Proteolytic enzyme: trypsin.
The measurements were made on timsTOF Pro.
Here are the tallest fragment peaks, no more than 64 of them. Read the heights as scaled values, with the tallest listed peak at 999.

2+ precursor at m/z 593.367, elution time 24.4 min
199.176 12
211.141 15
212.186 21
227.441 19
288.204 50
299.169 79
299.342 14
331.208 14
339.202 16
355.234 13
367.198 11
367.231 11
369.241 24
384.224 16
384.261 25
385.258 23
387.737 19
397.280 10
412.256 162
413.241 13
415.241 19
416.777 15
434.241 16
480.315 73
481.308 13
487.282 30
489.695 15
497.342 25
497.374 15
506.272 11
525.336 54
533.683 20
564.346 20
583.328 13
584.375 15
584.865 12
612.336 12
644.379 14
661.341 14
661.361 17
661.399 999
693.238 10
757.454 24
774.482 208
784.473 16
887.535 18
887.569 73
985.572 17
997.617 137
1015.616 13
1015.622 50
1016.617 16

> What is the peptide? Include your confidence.
1. GLQLLPIYIR - confident

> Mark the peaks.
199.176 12 unassigned
211.141 15 internal-LP
212.186 21 unassigned
227.441 19 unassigned
288.204 50 y2
299.169 79 b3
299.342 14 unassigned
331.208 14 unassigned
339.202 16 unassigned
355.234 13 internal-LQL
367.198 11 unassigned
367.231 11 unassigned
369.241 24 unassigned
384.224 16 unassigned
384.261 25 a4
385.258 23 unassigned
387.737 19 unassigned
397.280 10 unassigned
412.256 162 b4
413.241 13 unassigned
415.241 19 unassigned
416.777 15 unassigned
434.241 16 y3-NH3
480.315 73 unassigned
481.308 13 unassigned
487.282 30 unassigned
489.695 15 unassigned
497.342 25 a5
497.374 15 unassigned
506.272 11 unassigned
525.336 54 b5
533.683 20 unassigned
564.346 20 y4
583.328 13 unassigned
584.375 15 unassigned
584.865 12 unassigned
612.336 12 unassigned
644.379 14 unassigned
661.341 14 unassigned
661.361 17 unassigned
661.399 999 y5
693.238 10 unassigned
757.454 24 y6-NH3
774.482 208 y6
784.473 16 unassigned
887.535 18 unassigned
887.569 73 y7
985.572 17 unassigned
997.617 137 unassigned
1015.616 13 unassigned
1015.622 50 y8
1016.617 16 y8 iso1

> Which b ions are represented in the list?
b3, b4 and b5.

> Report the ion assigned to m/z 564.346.
That's y4 at m/z 564.346, in other words the last 4 residues (IYIR), charge 1+.

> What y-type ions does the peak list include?
y2, y4, y5, y6, y7 and y8.

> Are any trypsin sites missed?
None present.